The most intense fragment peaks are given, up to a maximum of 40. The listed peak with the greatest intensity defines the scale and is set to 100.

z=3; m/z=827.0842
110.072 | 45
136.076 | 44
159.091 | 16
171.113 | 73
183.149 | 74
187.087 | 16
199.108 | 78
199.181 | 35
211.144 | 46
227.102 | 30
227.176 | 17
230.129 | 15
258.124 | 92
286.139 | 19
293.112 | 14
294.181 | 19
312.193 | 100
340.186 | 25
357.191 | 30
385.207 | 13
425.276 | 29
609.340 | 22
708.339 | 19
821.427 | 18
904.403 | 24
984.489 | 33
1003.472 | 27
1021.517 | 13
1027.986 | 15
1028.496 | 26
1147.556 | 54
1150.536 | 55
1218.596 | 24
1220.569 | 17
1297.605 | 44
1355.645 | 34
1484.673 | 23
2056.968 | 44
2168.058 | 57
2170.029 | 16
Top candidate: TPILGLDVWEHAYYLNYQNR[Methyl]
Confidence: 85%
Modifications: methylation on R20 | Formula: C116H167N29O32 | Calculated mass: 2478.2332 Da | Bond coverage: 9 of 19 | Source protein: Superoxide dismutase [Mn] (sodA, P54375) | Observed mass: 2478.231 Da
Explained peaks: b3 at 312.193, b2 at 199.108, int PI-CO at 183.149, a2 at 171.113, y17 at 2168.058, y8 at 1147.556, int PI at 211.144, Imm-H at 110.072, Imm-Y at 136.076, int IL-CO at 199.181, y10 at 1355.645, y7 at 984.489, b4 at 425.276, y16^2+ M+1 at 1028.496, y9 at 1218.596, int GLD at 286.139, b3-H2O at 294.181, y5 at 708.339, y6 at 821.427, int IL at 227.176, Imm-W at 159.091, y16^2+ at 1027.986, int GLDV at 385.207

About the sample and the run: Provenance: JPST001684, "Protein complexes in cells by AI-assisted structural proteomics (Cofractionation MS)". Derived from Bacillus subtilis subsp. subtilis str. 168. Sample details: strain: 168. Protease for the digest: trypsin. Recorded on Q Exactive.